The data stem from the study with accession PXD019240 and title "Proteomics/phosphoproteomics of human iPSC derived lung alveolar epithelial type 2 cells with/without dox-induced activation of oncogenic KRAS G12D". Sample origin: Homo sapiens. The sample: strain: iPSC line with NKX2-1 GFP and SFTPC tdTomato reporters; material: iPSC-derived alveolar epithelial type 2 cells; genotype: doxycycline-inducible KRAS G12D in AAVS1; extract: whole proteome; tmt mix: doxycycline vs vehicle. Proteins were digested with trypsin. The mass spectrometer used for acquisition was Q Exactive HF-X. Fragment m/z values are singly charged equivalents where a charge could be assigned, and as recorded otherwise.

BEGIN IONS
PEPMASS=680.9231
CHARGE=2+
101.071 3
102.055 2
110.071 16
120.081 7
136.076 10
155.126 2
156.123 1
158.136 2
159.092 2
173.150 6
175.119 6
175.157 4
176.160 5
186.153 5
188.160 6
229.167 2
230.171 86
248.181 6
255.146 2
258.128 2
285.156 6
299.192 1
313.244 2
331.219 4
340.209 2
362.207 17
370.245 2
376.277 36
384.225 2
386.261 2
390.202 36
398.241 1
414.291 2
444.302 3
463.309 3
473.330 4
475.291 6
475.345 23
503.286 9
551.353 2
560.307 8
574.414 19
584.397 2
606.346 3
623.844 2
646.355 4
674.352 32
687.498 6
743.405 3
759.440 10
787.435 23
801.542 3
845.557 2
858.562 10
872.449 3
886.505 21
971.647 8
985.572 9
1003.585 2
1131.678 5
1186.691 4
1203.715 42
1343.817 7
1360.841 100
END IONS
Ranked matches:
  [TMT6plex]-C[Carbamidomethyl]LGNIVVK[TMT6plex] 0.99
Calculated monoisotopic mass: 1359.8314 Da | Precursor mass error: +0.2 ppm | Intensity explained: 72% | Order not fixed by the main ion series: none
Peak annotations: 376.277 (y1), 475.345 (y2), 574.414 (y3), 687.498 (y4), 801.542 (y5), 858.562 (y6), 971.647 (y7), 390.202 (b1), 503.286 (b2), 560.307 (b3), 674.352 (b4), 787.435 (b5), 886.505 (b6), 985.572 (b7), 362.207 (a1), 475.291 (a2), 646.355 (a4), 759.440 (a5), 1360.841 (p), 285.156 (internal-LGN), 384.225 (internal-GNIV), 398.241 (internal-LGNI), 230.171 (tag ion)